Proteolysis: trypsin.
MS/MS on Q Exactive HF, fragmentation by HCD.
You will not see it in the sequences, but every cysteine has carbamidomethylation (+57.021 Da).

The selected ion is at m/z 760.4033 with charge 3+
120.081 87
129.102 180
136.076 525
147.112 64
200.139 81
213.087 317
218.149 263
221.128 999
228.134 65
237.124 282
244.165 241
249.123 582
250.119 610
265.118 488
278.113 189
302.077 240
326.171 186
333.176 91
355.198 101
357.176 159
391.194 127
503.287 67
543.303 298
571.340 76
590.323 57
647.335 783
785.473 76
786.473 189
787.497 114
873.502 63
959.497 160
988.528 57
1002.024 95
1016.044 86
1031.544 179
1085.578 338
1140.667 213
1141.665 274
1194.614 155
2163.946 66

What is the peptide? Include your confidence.
TFLNELKGQYPDLLGSAVDAK
Match confidence: confident, 99%

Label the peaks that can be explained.
imm F (120.081), y1-H2O (129.102), imm Y (136.076), y1 (147.112), y2-H2O (200.139), int. PD (213.087), y2 (218.149), a2 (221.128), int. LN (228.134), b2 (249.123), int. PDL (326.171), y3 (333.176), int. LNE (357.176), y5 (503.287), y7 (647.335), y9 (873.502), y18^2 (959.497), y10 (988.528), y19^2 (1016.044), b9 (1031.544), y11 (1085.578), b10 (1194.614)

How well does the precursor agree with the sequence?
Using the theoretical m/z of 760.4021, one obtains an error of +1.6 ppm.

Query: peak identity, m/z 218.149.
You are looking at y2 at m/z 218.149, which corresponds to the last 2 residues (AK), charge 1+.

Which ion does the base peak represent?
The ion a2 accounts for m/z 221.128: the first 2 residues (TF), charge 1+, minus CO.

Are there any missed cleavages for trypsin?
1, located after K7.